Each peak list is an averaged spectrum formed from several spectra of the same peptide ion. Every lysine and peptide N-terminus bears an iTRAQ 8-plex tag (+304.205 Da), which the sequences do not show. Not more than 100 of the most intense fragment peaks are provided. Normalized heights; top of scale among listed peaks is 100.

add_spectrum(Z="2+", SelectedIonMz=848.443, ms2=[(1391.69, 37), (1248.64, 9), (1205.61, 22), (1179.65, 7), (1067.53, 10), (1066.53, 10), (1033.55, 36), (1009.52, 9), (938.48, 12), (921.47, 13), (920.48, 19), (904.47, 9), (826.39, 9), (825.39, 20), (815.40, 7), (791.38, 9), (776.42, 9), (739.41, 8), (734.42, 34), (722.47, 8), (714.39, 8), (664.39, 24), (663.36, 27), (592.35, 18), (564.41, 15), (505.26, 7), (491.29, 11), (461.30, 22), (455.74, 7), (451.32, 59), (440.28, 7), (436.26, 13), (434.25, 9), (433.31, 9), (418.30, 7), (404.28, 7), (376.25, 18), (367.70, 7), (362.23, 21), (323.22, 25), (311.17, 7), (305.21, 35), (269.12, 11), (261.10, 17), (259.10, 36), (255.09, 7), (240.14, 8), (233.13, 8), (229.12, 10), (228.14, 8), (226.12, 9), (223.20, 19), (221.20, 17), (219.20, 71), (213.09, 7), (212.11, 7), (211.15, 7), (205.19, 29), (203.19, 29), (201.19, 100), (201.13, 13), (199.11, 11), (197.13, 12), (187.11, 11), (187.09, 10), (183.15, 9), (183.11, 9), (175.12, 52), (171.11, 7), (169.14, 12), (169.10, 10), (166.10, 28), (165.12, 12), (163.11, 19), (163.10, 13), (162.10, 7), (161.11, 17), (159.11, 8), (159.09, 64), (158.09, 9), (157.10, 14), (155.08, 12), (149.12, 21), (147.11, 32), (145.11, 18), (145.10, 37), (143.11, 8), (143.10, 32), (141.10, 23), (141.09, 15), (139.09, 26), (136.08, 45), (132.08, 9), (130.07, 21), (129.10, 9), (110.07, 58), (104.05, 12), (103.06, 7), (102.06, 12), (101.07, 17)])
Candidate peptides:
- WGDLPWGELYR, probability 90%
Molecular formula: C74[13C]7H114N19[15N]O20; Calculated mass: 1694.8723 Da
Marked peaks: imm E 102.06, imm Y 136.08, y1-NH3 158.09, imm W 159.09, y1 175.12, intact tag 305.21, y3-NH3 434.25, b1 491.29, b3 663.36, b4 776.42, y7 920.48, y7 isotope 921.47, y8 1033.55, y10 1205.61

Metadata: The sample derives from Escherichia coli. Peptide fragmentation: HCD.